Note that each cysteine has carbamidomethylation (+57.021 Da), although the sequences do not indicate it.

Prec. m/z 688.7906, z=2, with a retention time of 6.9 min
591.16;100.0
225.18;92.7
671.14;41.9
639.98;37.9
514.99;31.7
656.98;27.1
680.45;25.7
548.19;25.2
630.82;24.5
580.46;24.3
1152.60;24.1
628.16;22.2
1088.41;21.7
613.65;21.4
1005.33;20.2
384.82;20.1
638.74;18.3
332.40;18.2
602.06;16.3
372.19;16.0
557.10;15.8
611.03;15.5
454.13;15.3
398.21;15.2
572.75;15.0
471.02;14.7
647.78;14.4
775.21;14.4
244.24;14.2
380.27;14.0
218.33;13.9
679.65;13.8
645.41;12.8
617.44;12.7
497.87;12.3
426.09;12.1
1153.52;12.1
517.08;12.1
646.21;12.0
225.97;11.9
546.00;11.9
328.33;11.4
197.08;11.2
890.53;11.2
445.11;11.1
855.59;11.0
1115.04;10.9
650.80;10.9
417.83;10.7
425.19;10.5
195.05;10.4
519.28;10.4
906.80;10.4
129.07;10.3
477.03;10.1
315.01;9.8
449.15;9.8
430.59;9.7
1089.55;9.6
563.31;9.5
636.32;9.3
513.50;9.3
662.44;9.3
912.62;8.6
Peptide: SHM[+15.9949]DDLNSENAK
Confidence: confident
Elemental formula: C53H85N17O24S
Precursor error: -0.6 ppm
Cleavages seen: 8 of 11
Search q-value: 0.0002
Protein: Golgin subfamily B member 1 (GOLGB1, Q14789)
Location: 2517-2528
Taxon: Homo sapiens
Stretches of unproven order: S1-H2, S8-E9, A11-K12
Marked peaks: 129.07 = y1-H2O; 197.08 = a2; 218.33 = y2; 225.18 = b2; 332.40 = y3; 372.19 = b3; 548.19 = y5; 602.06 = b5; 645.41 = y11 2+ or y6-NH3; 662.44 = y6; 890.53 = y8; 1005.33 = y9; 1152.60 = y10; 1153.52 = y10 isotope

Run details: Organisms in this study: Homo sapiens and Human coronavirus OC43. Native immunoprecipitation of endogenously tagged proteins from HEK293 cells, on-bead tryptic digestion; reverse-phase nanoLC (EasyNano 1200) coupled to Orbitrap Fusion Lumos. Experimental condition: strain: HEK293; material: cells. For digestion, trypsin was used. Fragmentation by HCD; spectra measured on Orbitrap Fusion Lumos. Fragment tolerance: 0.5 m/z.